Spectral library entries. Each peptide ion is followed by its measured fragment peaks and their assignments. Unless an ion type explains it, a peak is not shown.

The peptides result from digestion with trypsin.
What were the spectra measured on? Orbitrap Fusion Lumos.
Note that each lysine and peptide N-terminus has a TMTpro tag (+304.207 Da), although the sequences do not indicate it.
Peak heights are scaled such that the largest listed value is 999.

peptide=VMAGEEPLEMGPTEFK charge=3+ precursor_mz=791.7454
(1391.68 67) b10
(1260.64 114) b9
(1131.60 46) b8
(1113.59 79) y7
(982.55 213) y6
(925.53 239) y5
(921.46 999) b6
(893.47 94) a6
(828.48 101) y4
(727.43 217) y3
(663.38 158) b4
(606.36 188) b3
(598.39 554) y2
(578.36 50) a3
(535.32 167) b2
(471.23 54) int. PLEM
(463.27 82) y5^2
(451.32 499) y1
(404.28 144) b1
(340.19 300) int. EPL
(328.15 43) int. PTE
(310.14 49) int. PTE-H2O
(305.21 54) intact tag
(256.13 32) int. GPT
(211.14 79) int. PL
(199.11 64) int. PT
(183.15 83) int. PL-CO
Match confidence: 99%

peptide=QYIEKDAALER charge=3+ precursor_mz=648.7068
(1512.85 91) y10+i
(1511.84 59) y10
(1235.69 66) y8
(764.94 261) b8^2+i
(764.44 235) b8^2
(756.92 118) y10^2+i
(756.42 106) y10^2
(729.42 128) b7^2+i
(728.92 128) b7^2
(709.42 130) b3
(693.40 310) b6^2
(674.35 68) y6
(643.04 61) prec-NH3^3
(596.34 226) b2
(559.32 999) y5
(554.33 46) y7^2+i
(553.83 39) y7^2
(488.28 83) y4
(433.27 375) b1
(417.24 66) y3
(405.28 78) a1
(305.21 95) intact tag
(304.16 50) y2
(175.12 409) y1
Match confidence: 99%

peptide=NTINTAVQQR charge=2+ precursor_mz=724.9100
(1146.65 201) b8
(1030.56 650) y9
(1018.58 702) b7
(929.52 487) y8
(919.52 860) b6
(901.51 163) b6-H2O
(848.48 397) b5
(830.47 126) b5-H2O
(820.49 122) a5
(816.43 676) y7
(799.41 266) y7-NH3
(747.43 462) b4
(716.40 999) prec-NH3^2
(715.90 349) prec-H2O^2
(702.39 312) y6
(633.39 601) b3
(605.39 106) a3
(601.34 315) y5
(530.30 185) y4
(520.30 598) b2
(513.27 84) y4-NH3
(502.29 95) b2-H2O
(492.31 153) a2
(431.24 206) y3
(419.26 579) b1
(414.21 245) y3-NH3
(391.26 118) a1
(386.20 90) int. NTAV
(305.21 153) intact tag
(303.18 225) y2
(286.15 271) y2-NH3
(175.12 478) y1
(158.09 146) y1-NH3
Match confidence: 99%

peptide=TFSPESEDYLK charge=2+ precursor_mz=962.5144
(1473.69 191) b10
(1360.63 281) b9
(1332.63 239) a9
(1284.66 572) y8
(1197.56 502) b8
(866.46 322) b5
(842.49 157) y4
(727.47 750) y3
(640.36 649) b3
(564.40 320) y2
(558.20 203) int. PESED
(553.33 307) b2
(451.32 999) y1
(406.26 399) b1
(305.22 393) intact tag
Match confidence: 99%

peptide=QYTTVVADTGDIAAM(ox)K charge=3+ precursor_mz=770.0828
(1455.72 189) b11
(1182.63 166) b8
(1067.60 318) b7
(1025.56 83) y7
(996.57 615) b6
(968.54 68) y6
(897.50 999) b5
(879.49 215) b5-H2O
(869.50 69) a5
(798.43 725) b4
(780.42 513) b4-H2O
(740.43 659) y4
(697.38 246) b3
(676.43 546) y4-CH4SO
(669.39 638) y3
(605.39 530) y3-CH4SO
(598.35 485) y2
(596.33 233) b2
(534.36 369) y2-CH4SO
(451.32 684) y1
(433.27 272) b1
(389.13 131) int. DTGD
(335.20 105) y3^2
(305.21 117) intact tag
(303.20 79) y3-CH4SO^2
(299.68 112) y2^2
(286.14 118) int. VAD
(274.10 201) int. DTG
(217.08 74) int. DT
Match confidence: 99%

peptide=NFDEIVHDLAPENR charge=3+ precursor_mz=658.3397
(1554.76 25) y13
(1407.68 39) y12
(1292.66 29) y11
(1163.62 57) y10
(1050.53 238) y9
(1022.55 326) b6
(994.55 23) a6
(951.46 621) y8
(934.44 42) y8-NH3
(923.48 539) b5
(895.48 115) a5
(814.40 761) y7
(810.39 999) b4
(797.38 42) y7-NH3
(796.40 24) y7-H2O
(782.40 100) a4
(729.88 46) b10^2
(699.38 675) y6
(694.36 74) b9^2
(681.35 345) b3
(646.84 22) y11^2
(637.82 353) b8^2
(586.29 301) y5
(580.31 68) b7^2
(569.27 32) y5-NH3
(566.33 110) b2
(538.33 22) a2
(525.77 33) y9^2
(515.26 366) y4
(498.23 153) y4-NH3
(476.23 375) y8^2
(467.23 26) y8-H2O^2
(465.25 24) int. IVHD
(437.21 91) int. HDLA
(419.26 108) b1
(392.14 19) int. FDE
(366.18 39) int. HDL
(352.16 77) int. VHD
(341.14 24) int. PEN
(289.16 233) y2
(272.13 61) y2-NH3
(263.10 19) int. FD
(253.09 165) int. HD
(245.08 35) int. DE
(237.13 37) int. VH
(175.12 73) y1
(110.07 316) H immonium
Match confidence: 99%